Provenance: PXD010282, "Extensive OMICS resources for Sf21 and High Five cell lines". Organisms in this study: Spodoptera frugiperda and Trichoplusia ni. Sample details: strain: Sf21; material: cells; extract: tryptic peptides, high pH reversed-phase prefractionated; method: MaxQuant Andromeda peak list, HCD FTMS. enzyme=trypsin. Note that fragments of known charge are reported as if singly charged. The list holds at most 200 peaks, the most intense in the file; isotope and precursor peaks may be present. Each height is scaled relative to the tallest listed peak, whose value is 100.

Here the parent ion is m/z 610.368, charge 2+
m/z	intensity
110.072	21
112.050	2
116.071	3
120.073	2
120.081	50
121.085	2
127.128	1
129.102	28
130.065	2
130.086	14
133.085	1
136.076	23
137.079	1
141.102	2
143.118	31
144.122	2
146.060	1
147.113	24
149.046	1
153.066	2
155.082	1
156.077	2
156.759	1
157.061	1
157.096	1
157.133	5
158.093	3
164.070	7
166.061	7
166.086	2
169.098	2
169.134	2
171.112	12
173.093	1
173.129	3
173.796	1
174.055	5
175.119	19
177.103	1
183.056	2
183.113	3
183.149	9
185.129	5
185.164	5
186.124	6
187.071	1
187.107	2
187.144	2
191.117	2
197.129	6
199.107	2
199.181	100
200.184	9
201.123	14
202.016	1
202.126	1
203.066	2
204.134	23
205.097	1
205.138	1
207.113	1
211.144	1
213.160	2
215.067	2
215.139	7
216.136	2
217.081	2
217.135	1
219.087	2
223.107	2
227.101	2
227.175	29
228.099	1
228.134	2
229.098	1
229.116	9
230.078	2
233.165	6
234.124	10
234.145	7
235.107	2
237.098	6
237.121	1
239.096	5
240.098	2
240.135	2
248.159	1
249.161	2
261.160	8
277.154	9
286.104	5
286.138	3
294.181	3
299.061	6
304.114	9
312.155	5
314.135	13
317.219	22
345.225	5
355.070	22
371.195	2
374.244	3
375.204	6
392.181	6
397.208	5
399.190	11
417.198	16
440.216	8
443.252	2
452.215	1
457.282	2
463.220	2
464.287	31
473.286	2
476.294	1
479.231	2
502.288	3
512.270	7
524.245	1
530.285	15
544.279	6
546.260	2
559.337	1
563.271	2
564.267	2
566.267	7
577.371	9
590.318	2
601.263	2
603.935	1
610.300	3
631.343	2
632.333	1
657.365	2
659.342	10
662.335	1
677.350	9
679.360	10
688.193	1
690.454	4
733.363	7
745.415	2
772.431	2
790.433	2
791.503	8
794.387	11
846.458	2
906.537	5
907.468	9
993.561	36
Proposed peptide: LLSDTLLFLGK (prob. 0.99)
Molecular formula: C58H98N12O16; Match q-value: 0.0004; Specificity: one end was not made by the enzyme; Residues whose order the peaks leave open: none
Peak assignments: a2 = 199.181; immonium F = 120.081; y9 = 993.561; int LG-CO = 143.118; y4 = 464.287; b2 = 227.175; y1-H2O = 129.102; y1 = 147.113; y2 = 204.134; y3 = 317.219; int LSDT = 417.198; b5 = 530.285; int LS = 201.123; y1-NH3 = 130.086; int LG = 171.112; a2 iso1 = 200.184; y5 = 577.371; int SDT = 304.114; int LF = 261.160; y7 = 791.503; int TL = 215.139; b5-H2O = 512.270; y2-H2O = 186.124; int LF-CO = 233.165; int TL-H2O = 197.129; y8 = 906.537; int SDT-H2O = 286.104; y6 = 690.454; int LS-H2O = 183.113; int LS-CO = 173.129; a5 = 502.288; int LLF = 374.244; int TL-CO = 187.144; y2-NH3 = 187.107; int DT = 217.081; int SD = 203.066; int DTLL = 443.252; immonium F iso1 = 121.085; int LG-CO iso1 = 144.122; int LS iso1 = 202.126; y2 iso1 = 205.138